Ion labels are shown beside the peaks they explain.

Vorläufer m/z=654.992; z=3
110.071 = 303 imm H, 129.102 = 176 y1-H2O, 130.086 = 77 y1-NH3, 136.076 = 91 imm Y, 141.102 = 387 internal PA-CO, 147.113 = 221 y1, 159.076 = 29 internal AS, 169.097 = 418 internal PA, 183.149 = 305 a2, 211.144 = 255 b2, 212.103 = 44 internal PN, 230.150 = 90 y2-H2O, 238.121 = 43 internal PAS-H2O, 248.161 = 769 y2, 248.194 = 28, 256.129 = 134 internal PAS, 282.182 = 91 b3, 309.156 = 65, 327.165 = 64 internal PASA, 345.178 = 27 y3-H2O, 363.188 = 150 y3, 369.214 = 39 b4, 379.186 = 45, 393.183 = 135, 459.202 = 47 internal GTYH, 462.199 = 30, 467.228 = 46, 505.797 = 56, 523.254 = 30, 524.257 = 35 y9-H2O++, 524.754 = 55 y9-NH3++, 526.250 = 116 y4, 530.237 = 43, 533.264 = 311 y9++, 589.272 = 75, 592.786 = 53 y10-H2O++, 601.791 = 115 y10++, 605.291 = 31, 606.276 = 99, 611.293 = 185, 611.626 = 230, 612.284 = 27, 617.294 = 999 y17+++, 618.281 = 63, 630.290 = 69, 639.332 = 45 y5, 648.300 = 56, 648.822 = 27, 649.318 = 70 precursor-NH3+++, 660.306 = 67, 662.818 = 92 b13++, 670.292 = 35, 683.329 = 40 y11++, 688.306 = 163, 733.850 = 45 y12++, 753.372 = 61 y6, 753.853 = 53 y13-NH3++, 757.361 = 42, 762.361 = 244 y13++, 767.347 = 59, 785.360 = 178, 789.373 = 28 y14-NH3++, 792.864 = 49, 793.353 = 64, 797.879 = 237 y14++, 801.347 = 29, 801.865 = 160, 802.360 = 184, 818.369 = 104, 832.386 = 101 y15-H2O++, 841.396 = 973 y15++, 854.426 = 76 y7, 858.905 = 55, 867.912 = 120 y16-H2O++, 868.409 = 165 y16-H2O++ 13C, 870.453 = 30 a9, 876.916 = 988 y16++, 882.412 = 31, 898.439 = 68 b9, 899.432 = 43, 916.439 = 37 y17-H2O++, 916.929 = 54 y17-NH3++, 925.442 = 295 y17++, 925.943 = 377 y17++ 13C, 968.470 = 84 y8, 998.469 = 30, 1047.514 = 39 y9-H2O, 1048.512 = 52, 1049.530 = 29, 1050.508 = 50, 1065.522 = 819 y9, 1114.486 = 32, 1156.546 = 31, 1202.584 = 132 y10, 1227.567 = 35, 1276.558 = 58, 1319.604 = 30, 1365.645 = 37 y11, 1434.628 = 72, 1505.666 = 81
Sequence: LPASAGTYHPNTNLYDTK, probability 99%
Modifications: none
Formula: C87H131N23O29
Matched intensity: 78%
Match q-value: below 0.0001
Taxon: Cellulophaga lytica
Observed mass: 1961.954 Da
Order not fixed by the main ion series: none

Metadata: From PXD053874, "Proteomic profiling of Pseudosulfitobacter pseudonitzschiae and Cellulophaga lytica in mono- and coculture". Species listed for the study: Cellulophaga lytica and Pseudosulfitobacter pseudonitzschiae. The sample: material: cells from agar colonies; medium: RMAR agar (1.2% agar). The sample was digested using trypsin. Tandem mass spectra were obtained on Orbitrap Exploris 480 by means of HCD fragmentation.